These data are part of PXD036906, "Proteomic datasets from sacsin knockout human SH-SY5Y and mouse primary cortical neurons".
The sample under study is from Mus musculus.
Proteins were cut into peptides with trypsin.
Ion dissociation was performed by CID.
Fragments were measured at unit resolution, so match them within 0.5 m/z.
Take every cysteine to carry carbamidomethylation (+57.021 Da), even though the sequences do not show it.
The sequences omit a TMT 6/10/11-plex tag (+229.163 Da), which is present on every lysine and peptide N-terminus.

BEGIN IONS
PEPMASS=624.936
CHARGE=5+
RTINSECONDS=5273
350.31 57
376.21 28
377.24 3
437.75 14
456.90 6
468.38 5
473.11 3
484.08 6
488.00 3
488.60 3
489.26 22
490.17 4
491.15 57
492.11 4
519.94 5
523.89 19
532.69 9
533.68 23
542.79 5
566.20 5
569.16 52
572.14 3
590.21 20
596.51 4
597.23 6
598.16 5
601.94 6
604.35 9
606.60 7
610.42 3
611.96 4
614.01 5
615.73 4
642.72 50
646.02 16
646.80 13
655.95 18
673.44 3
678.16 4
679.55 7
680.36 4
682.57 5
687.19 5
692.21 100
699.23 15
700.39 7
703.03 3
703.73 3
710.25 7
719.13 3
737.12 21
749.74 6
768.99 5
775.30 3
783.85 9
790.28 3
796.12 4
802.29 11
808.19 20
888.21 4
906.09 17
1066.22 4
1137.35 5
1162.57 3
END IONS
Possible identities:
  VEPYSSTAQVQFDEPEATGGVPILK [90%]
Molecular formula: C135[13C]8H224N30[15N]2O45
Intensity explained: 23%
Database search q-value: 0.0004
Protein match: Neural cell adhesion molecule 1 (Ncam1, P13595)
Position in protein: 509-533
Measured neutral mass: 3119.644 Da
Assigned peaks:
350.31,y4^2
376.21,y1
489.26,y2
655.95,y11^2
906.09,b14^2
699.23,y4
532.69,b8^2
783.85,b12^2
490.17,y2 13C
377.24,y1 13C